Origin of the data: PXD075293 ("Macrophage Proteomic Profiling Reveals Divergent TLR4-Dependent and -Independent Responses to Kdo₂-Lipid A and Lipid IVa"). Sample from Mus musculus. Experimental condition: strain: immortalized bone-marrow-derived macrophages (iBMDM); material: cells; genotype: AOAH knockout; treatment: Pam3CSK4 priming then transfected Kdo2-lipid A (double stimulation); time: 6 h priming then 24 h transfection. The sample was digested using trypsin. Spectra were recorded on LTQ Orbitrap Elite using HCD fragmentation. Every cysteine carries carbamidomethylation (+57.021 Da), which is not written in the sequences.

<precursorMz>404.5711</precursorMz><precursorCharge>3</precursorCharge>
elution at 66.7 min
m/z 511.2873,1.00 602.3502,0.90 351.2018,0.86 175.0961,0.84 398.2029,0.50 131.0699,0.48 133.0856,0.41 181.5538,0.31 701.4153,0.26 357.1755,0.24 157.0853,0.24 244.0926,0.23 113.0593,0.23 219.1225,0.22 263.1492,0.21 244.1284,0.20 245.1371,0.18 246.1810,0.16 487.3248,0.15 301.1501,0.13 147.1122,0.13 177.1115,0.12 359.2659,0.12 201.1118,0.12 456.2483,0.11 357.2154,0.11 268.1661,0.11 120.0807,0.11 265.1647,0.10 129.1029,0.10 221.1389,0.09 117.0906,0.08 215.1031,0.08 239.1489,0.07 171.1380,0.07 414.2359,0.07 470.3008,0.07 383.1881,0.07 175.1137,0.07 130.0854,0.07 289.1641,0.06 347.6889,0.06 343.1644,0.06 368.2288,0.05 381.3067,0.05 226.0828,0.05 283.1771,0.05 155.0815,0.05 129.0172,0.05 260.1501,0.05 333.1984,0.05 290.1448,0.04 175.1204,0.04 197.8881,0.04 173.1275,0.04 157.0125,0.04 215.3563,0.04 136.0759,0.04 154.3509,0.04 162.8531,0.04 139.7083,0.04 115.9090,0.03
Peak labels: y1 (147.1122), y2 (246.1810), y3 (359.2659), y4 (487.3248), y5 (602.3502), y6 (701.4153), b2 (244.1284), b4 (398.2029), b5 (511.2873), y1-H2O (129.1029), y1-NH3 (130.0854), y4-NH3 (470.3008), int(PGL) (268.1661), int(DQL) (357.1755), int(LVDQ) (456.2483)
Possible sequences:
1. KDPGLVDQLVK (high, 99%)
Modifications: none; Molecular formula: C54H94N14O17; Calculated mass: 1210.6921 Da; Bond coverage: 8 of 10; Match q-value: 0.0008; Taxon: Mus musculus